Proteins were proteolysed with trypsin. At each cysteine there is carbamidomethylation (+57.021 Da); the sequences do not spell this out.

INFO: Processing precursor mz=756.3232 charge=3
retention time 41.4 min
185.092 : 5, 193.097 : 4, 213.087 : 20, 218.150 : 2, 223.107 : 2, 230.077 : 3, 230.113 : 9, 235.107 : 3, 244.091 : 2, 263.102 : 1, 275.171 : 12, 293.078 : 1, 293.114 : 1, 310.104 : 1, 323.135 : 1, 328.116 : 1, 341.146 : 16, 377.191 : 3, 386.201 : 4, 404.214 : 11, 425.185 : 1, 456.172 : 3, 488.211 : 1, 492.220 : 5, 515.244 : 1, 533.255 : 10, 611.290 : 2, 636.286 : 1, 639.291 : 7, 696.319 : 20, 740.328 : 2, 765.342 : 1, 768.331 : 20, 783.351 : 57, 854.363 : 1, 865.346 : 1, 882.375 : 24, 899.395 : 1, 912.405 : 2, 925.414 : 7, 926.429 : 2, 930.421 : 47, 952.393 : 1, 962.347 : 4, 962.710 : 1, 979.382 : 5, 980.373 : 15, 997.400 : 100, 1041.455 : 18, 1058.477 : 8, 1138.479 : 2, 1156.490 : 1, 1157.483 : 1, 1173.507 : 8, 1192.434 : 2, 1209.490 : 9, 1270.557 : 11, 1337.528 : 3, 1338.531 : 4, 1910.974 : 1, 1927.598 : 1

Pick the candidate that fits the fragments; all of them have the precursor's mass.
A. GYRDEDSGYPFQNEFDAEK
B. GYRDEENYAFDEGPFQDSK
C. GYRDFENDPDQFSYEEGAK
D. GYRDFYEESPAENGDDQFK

Option: C; peptide: GYRDFENDPDQFSYEEGAK. Match counts for b and y ions: 2 for A, 2 for B, 18 for C and 4 for D.

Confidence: confident, 99%
Annotated peaks: 997.400: b8, 783.351: y7, 930.421: y8, 882.375: b7, 213.087: int. DP, 768.331: b6, 696.319: y6, 1041.455: y9-17, 341.146: int. PDQ, 980.373: b8-17, 275.171: y3, 404.214: y4, 1270.557: y11, 533.255: y5, 1209.490: b10, 1058.477: y9, 1173.507: y10, 639.291: b5, 185.092: int. DP-28, 979.382: b8-18, 492.220: b4, 1338.531: b11 iso1, 386.201: y4-18, 193.097: a2, 235.107: int. FS, 1337.528: b11, 377.191: b3, 230.077: int. ND, 456.172: int. ENDP, 611.290: a5, 244.091: int. EN, 912.405: y8-18, 218.150: y2, 293.114: int. YE, 328.116: int. DPD, 515.244: y5-18, 765.342: y7-18, 865.346: b7-17, 488.211: int. PDQF, 263.102: int. DF